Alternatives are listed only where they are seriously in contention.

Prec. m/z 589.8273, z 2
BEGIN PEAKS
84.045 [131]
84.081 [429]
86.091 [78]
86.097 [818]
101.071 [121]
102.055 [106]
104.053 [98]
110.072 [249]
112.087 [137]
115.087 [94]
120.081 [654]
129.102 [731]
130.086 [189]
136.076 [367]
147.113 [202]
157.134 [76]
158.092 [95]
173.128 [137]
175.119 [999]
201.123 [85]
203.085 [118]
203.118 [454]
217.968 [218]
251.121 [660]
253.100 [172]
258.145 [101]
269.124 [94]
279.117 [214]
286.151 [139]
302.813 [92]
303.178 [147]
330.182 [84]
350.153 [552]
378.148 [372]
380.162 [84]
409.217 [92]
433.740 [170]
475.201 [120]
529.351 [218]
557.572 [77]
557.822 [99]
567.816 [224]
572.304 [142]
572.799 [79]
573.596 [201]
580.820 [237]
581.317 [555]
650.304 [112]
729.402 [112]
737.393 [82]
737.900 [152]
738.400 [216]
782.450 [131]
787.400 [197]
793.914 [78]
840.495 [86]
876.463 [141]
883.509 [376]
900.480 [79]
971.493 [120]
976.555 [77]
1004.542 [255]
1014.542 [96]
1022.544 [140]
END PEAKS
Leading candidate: FMTNRLLQR
Assignment confidence: almost certain, 99%
Also possible: -
Backbone bonds with an ion: 5 of 8 | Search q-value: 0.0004 | Precursor neutral mass: 1177.640 Da | Order not shown by the fragments: F1-M2, N4-R5
Annotated peaks: 84.045 [Q-NH3 immonium] | 86.097 [L/I immonium] | 101.071 [Q immonium] | 104.053 [M immonium] | 112.087 [R-NH3 immonium] | 120.081 [F immonium] | 158.092 [y1-NH3] | 175.119 [y1] | 251.121 [a2] | 279.117 [b2] | 286.151 [y2-NH3] | 303.178 [y2] | 380.162 [b3] | 529.351 [y4] | 580.820 [parent-H2O++] | 581.317 [parent-NH3++] | 650.304 [b5] | 782.450 [y6-NH3] | 876.463 [b7] | 883.509 [y7-NH3] | 1004.542 [b8] | 1014.542 [y8-NH3]

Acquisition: Derived from Mus musculus. The sample: strain: NRAS-mutated mouse melanoma cells; material: cultured melanoma cells; medium: HAM F-12 with 10% fetal bovine serum; extract: anti-ARAF immunoprecipitation, on-bead tryptic digest. Enzyme used for proteolysis: trypsin. Instrument: Q Exactive HF-X (fragmentation by HCD).